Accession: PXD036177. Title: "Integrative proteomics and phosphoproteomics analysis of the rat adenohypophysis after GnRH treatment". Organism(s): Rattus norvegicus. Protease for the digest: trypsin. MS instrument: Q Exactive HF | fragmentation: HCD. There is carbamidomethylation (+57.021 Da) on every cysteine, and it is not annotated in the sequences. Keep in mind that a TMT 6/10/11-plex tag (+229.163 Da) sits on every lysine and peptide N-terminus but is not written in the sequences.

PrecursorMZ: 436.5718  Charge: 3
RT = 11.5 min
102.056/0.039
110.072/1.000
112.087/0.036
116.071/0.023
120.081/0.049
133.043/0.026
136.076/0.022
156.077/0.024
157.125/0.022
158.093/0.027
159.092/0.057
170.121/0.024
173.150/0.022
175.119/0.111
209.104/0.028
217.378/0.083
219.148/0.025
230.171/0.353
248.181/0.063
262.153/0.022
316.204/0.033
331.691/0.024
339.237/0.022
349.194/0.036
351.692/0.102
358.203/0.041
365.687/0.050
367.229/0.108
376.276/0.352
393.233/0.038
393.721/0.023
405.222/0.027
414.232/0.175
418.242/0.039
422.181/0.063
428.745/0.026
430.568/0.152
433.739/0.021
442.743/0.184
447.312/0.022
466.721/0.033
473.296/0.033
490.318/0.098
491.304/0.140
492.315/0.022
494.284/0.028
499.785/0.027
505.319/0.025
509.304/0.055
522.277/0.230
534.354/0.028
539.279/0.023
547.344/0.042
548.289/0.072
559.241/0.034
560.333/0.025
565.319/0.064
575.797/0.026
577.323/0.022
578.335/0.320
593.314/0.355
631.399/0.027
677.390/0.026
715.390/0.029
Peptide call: YEAHSDK
Match probability: 99%
Chemical formula: C52[13C]8H92N12[15N]2O18; Precursor error: +1.0 ppm; Cleavages seen: 6 of 6; Protein's organism: Rattus norvegicus; Neutral mass: 1306.694 Da; Order taken from the database: none
Interpreted peaks: 102.06 immonium E | 110.07 immonium H | 136.08 immonium Y | 209.10 internal-AH | 230.17 intact tag | 349.19 y(4)-H2O++ | 358.20 y(4)++ | 365.69 b(4)++ | 376.28 y(1) | 393.23 b(1) | 393.72 y(5)++ | 430.57 prec-H2O+++ | 466.72 b(6)++ | 473.30 y(2)-H2O | 491.30 y(2) | 494.28 a(2) | 522.28 b(2) | 565.32 a(3) | 578.34 y(3) | 593.31 b(3) | 715.39 y(4)